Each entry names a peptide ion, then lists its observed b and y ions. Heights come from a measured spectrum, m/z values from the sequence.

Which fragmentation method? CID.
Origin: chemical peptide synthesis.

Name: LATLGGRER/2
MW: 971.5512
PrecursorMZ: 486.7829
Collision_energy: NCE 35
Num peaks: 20
175.119 460 y1
185.128 140 b2
286.176 300 b3
287.656 100 y5^2+
304.162 90 y2
335.206 40 b7^2+
344.198 170 y6^2+
394.722 639 y7^2+
399.260 60 b4
430.241 310 y8^2+
456.282 150 b5
460.263 140 y3
513.303 50 b6
517.284 110 y4
574.306 360 y5
669.404 130 b7
687.390 170 y6
788.437 110 y7
798.447 999 b8
859.474 30 y8

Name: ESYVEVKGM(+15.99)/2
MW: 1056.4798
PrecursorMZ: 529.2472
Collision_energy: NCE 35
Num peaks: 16
217.082 20 b2
223.075 30 y2
339.678 80 y6^2+
351.170 470 y3
380.145 80 b3
421.210 130 y7^2+
446.724 140 b8^2+
450.238 699 y4
464.726 80 y8^2+
479.214 150 b4
579.281 999 y5
608.256 110 b5
678.349 300 y6
707.325 130 b6
835.420 20 b7
841.412 90 y7

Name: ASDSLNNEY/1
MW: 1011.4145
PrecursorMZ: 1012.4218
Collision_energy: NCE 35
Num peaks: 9
474.219 40 b5
539.210 140 y4
588.262 110 b6
652.294 60 y5
702.305 160 b7
739.326 60 y6
831.348 999 b8
854.353 50 y7
941.385 20 y8

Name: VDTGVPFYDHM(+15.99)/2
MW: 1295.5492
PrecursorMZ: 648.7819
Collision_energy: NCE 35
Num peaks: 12
316.150 20 b3
373.172 90 b4
413.165 20 y6^2+
472.240 400 b5
541.734 80 y9^2+
569.293 10 b6
581.202 20 y4
716.361 10 b7
825.324 999 y6
924.392 20 y7
981.413 30 y8
1082.461 20 y9

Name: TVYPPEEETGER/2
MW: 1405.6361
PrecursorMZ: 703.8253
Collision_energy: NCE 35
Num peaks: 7
364.187 80 b3
473.709 10 y8^2+
522.236 999 y9^2+
603.767 849 y10^2+
946.411 60 y8
1043.464 420 y9
1206.527 100 y10

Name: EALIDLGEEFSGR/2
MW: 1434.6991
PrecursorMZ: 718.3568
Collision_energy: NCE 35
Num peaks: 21
232.140 30 y2
314.171 110 b3
319.172 110 y3
427.255 90 b4
466.241 200 y4
542.282 180 b5
561.775 60 y10^2+
595.283 230 y5
618.317 180 y11^2+
655.366 250 b6
724.326 110 y6
781.348 999 y7
841.430 80 b8
894.432 340 y8
970.473 90 b9
1009.458 989 y9
1117.541 80 b10
1122.543 290 y10
1204.573 70 b11
1235.627 40 y11
1261.595 10 b12

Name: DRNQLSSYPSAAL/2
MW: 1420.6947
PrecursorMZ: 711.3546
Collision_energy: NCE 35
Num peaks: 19
274.176 10 y3
458.261 649 y5
482.728 10 b8^2+
514.237 40 b4
531.254 30 b9^2+
574.770 20 b10^2+
610.289 140 b11^2+
621.324 180 y6
627.321 340 b5
645.807 729 b12^2+
653.841 20 y12^2+
795.388 130 y8
801.385 140 b7
908.472 30 y9
964.448 999 b8
1061.501 20 b9
1148.533 30 b10
1150.574 10 y11
1219.570 110 b11

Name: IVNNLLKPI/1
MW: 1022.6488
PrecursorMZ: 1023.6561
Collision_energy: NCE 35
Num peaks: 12
327.203 12 b3
357.250 75 y3
441.246 125 b4
470.334 37 y4
554.330 799 b5
583.418 25 y5
667.414 999 b6
697.461 37 y6
795.509 387 b7
811.504 37 y7
892.561 112 b8
910.572 50 y8

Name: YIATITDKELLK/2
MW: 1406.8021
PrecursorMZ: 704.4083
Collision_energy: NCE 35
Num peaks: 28
260.197 40 y2
277.155 170 b2
348.192 70 b3
373.281 80 y3
423.750 10 y7^2+
449.239 100 b4
480.292 40 y8^2+
502.324 80 y4
518.271 10 b9^2+
530.816 170 y9^2+
562.324 40 b5
566.335 999 y10^2+
574.814 20 b10^2+
622.877 140 y11^2+
630.419 350 y5
631.356 70 b11^2+
663.371 40 b6
745.445 120 y6
778.398 110 b7
846.493 719 y7
906.493 30 b8
959.577 380 y8
1035.536 140 b9
1060.625 320 y9
1131.662 759 y10
1148.620 150 b10
1244.746 10 y11
1261.704 240 b11

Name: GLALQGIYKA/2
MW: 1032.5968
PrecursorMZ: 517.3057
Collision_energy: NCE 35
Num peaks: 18
171.113 40 b2
218.150 60 y2
242.150 120 b3
355.234 140 b4
381.213 120 y3
432.253 100 y8^2+
472.782 999 b9^2+
483.293 380 b5
488.795 20 y9^2+
494.297 80 y4
540.314 30 b6
551.319 130 y5
653.398 300 b7
679.377 110 y6
792.461 70 y7
816.461 529 b8
863.499 120 y8
944.556 20 b9

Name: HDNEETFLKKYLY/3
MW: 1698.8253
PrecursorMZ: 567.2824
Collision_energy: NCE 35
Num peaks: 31
182.081 53 y1
253.093 63 b2
295.165 21 y2
313.114 11 b5^2+
357.713 21 y5^2+
363.638 42 b6^2+
367.136 21 b3
414.255 137 y6^2+
437.172 42 b7^2+
458.229 11 y3
487.789 95 y7^2+
493.714 105 b8^2+
496.179 179 b4
538.313 231 y8^2+
557.762 515 b9^2+
586.324 74 y4
602.834 137 y9^2+
621.809 105 b10^2+
625.221 231 b5
667.356 32 y10^2+
703.341 137 b11^2+
714.419 189 y5
724.377 242 y11^2+
726.269 221 b6
759.883 999 b12^2+
781.891 442 y12^2+
827.503 126 y6
873.337 116 b7
974.571 32 y7
986.421 74 b8
1114.516 21 b9

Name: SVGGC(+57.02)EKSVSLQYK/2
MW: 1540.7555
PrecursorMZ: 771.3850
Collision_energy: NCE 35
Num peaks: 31
310.176 170 y2
403.179 10 b8^2+
438.235 70 y3
461.181 20 b5
476.777 20 y8^2+
496.229 20 b10^2+
541.298 20 y9^2+
551.319 90 y4
552.771 30 b11^2+
590.224 60 b6
616.801 40 b12^2+
621.313 120 y10^2+
638.351 270 y5
649.824 120 y11^2+
678.335 999 y12^2+
698.332 80 b13^2+
718.319 130 b7
727.869 110 y13^2+
737.419 130 y6
805.351 70 b8
824.451 370 y7
904.419 160 b9
952.546 210 y8
991.451 80 b10
1081.589 140 y9
1104.535 100 b11
1232.594 170 b12
1241.620 30 y10
1298.641 10 y11
1355.662 80 y12
1395.657 70 b13

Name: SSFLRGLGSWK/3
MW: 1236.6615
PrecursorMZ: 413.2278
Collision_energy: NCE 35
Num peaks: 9
147.113 40 y1
175.071 80 b2
296.166 20 b5^2+
381.219 30 b7^2+
402.230 40 y7^2+
458.772 200 y8^2+
477.246 70 y4
532.306 999 y9^2+
575.822 80 y10^2+